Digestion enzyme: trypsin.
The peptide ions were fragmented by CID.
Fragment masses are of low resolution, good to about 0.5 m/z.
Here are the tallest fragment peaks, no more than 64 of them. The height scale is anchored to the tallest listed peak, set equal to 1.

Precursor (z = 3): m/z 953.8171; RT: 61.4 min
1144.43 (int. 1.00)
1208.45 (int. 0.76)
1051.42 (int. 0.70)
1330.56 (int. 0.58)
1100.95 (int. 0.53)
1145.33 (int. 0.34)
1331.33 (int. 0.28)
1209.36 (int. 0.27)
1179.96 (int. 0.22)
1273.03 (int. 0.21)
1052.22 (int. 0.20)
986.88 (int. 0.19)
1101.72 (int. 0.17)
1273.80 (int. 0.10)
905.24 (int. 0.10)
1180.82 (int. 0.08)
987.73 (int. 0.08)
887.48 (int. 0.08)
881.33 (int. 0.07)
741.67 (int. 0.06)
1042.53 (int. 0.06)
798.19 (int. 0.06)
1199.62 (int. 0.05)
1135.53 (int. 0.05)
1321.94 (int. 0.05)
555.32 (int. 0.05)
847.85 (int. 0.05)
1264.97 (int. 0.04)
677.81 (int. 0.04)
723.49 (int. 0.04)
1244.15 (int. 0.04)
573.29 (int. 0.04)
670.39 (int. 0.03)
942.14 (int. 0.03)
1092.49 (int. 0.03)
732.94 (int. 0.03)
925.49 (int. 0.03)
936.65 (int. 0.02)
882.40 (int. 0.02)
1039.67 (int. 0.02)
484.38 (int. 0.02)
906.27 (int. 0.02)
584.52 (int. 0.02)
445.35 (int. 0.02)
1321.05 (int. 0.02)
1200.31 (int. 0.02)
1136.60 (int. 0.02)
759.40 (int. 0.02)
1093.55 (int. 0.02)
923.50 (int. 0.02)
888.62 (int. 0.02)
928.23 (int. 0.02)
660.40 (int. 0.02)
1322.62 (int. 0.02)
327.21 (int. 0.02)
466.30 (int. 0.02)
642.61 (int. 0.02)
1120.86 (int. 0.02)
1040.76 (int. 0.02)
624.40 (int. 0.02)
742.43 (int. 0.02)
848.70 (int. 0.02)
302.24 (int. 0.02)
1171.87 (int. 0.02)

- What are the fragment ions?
  - y10, 1039.67
- y11²⁺ +K, 584.52
- y14²⁺ +QGE, 741.67
- y15²⁺ +I, 798.19
- y17²⁺ +DV, 905.24
- y18²⁺ +Y, 986.88
- y20²⁺ +VE, 1100.95
- y21²⁺ +S, 1144.43
- y22²⁺ +A, 1179.96
- y23²⁺ +G, 1208.45
- y24²⁺ +E, 1273.03
- y25²⁺ +D, 1330.56
- b4, 445.35
- b6 +GA, 573.29
- b8 +SV, 759.40
- b6-H2O, 555.32
- b10 or y19²⁺, 1051.42
- y10 iso1, 1040.76

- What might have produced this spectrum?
  SLDEGASVEYDVIQGEKGPQAVNVNKL
Estimated confidence: 0.99

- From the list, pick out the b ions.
  b4, b6 and b8.

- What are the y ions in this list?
  y10, y11, y14, y15, y17, y18, y20, y21, y22, y23, y24 and y25.

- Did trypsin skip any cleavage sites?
  2; cleavage was missed after K17 and K26.